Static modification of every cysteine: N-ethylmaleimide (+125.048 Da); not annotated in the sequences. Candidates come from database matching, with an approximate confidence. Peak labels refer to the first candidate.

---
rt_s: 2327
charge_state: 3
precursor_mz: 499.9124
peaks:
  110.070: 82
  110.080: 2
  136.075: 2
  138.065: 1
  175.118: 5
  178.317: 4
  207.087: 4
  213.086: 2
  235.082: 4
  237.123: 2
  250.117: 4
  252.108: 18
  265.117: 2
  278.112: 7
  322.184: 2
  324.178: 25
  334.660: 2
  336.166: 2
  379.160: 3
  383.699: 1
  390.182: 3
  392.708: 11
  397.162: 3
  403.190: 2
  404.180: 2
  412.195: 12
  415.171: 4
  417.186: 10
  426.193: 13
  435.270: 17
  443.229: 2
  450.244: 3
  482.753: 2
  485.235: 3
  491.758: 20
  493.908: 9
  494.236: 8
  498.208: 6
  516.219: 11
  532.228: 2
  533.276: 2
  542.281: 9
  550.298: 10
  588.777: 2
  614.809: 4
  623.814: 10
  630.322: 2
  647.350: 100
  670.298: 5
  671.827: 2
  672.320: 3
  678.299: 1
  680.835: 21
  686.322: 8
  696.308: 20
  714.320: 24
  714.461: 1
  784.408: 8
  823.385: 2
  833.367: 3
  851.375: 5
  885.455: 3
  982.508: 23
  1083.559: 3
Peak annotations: 175.118 y(1) +R; 322.184 y(2) +F; 435.270 y(3) +L; 550.298 y(4) +D; 647.350 y(5) +P; 324.178 y(5)^2; 784.408 y(6) +H; 392.708 y(6)^2; 885.455 y(7) +T; 443.229 y(7)^2; 982.508 y(8) +P; 491.758 y(8)^2; 1083.559 y(9) +T; 542.281 y(9)^2; 623.814 y(10)^2 +Y; 680.835 y(11)^2 +N; 252.108 b(2) +HN; 415.171 b(3) +Y; 516.219 b(4) +T; 714.320 b(6) +PT; 851.375 b(7) +H; 426.193 b(7)^2; 532.228 b(9)^2 +PD; 588.777 b(10)^2 +L; 533.276 y(4)-NH3; 630.322 y(5)-NH3; 383.699 y(6)-H2O^2; 482.753 y(8)-H2O^2; 614.809 y(10)-H2O^2; 671.827 y(11)-H2O^2; 672.320 y(11)-NH3^2; 235.082 b(2)-NH3; 397.162 b(3)-H2O; 498.208 b(4)-H2O; 696.308 b(6)-H2O; 833.367 b(7)-H2O; 417.186 b(7)-H2O^2; 686.322 a(6); 823.385 a(7); 493.908 p-H2O^3; 494.236 p-NH3^3; 213.086 PD internal; 237.123 YT-CO internal; 250.117 NY-CO internal; 265.117 YT internal; 278.112 NY internal; 336.166 PTH internal; 379.160 NYT internal; 110.070 Imm-H; 136.075 Imm-Y
Sequence: HNYTPTHPDLFR (confidence 0.99)
Modifications: none
Elemental formula: C68H96N20O19
Monoisotopic mass: 1496.7161 Da
Explained intensity: 92%
Measured neutral mass: 1496.715 Da
Residues the ladder does not order: none

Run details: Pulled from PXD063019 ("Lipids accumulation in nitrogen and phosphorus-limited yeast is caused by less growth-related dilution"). Species listed for the study: Yarrowia lipolytica and Rhodotorula toruloides. Recorded for this sample: strain: IFO0880; material: cells; method: label-free data-dependent acquisition, Orbitrap Fusion Lumos. Cleaved with trypsin. Peptides were fragmented with HCD.